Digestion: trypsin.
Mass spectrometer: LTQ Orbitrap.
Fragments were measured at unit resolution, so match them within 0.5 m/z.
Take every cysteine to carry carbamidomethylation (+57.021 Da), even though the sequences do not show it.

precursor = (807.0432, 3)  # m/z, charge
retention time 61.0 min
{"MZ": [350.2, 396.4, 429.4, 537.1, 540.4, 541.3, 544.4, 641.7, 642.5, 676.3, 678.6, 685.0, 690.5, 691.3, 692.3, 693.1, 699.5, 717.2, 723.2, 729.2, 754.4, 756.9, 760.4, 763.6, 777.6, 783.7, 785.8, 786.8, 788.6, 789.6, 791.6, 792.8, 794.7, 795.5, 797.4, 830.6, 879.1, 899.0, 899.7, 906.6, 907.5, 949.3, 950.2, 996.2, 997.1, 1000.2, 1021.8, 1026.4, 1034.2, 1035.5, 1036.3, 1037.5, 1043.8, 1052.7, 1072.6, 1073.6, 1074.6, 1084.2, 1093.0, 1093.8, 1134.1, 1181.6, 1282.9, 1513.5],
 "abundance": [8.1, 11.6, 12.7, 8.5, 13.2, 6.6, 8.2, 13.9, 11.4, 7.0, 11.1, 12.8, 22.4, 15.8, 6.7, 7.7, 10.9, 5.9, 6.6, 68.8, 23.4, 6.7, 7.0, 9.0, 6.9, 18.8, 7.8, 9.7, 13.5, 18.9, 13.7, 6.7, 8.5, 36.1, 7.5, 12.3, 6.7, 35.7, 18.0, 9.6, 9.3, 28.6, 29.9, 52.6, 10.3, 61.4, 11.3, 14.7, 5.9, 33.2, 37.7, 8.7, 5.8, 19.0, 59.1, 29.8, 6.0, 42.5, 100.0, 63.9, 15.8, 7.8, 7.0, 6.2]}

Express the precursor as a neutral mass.
First m/z − 1.00728, then × 3: 2418.108 Da.

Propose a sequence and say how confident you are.
AYDATTHFETTCDDIK[Label:13C(6)]DIYK[Label:13C(6)] (confidence 0.99)

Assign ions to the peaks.
1093.0 [y18^2]; 729.2 [y18^3]; 1000.2 [y16^2]; 996.2 [b17^2]; 1084.2 [y18-18^2]; 899.0 [y14^2]; 1035.5 [y17^2]; 949.3 [y15^2]; 1052.7 [b18^2]; 783.7 [y19^3]; 1134.1 [b19^2]; 641.7 [y10^2]; 791.6 [y6]; 429.4 [y3]; 830.6 [y13^2]; 396.4 [y6^2]; 1021.8 [y8]; 678.6 [y5]; 906.6 [y7]; 544.4 [y4]; 350.2 [b3]; 1181.6 [y9]; 1282.9 [y10]; 760.4 [b7]; 756.9 [y12^2]; 792.8 [y6 13C]; 1513.5 [b13]

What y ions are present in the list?
y3, y4, y5, y6, y7, y8, y9, y10, y12, y13, y14, y15, y16, y17, y18 and y19.

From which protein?
Rab GDP dissociation inhibitor beta (Gdi2, Q61598), residues 403 to 422.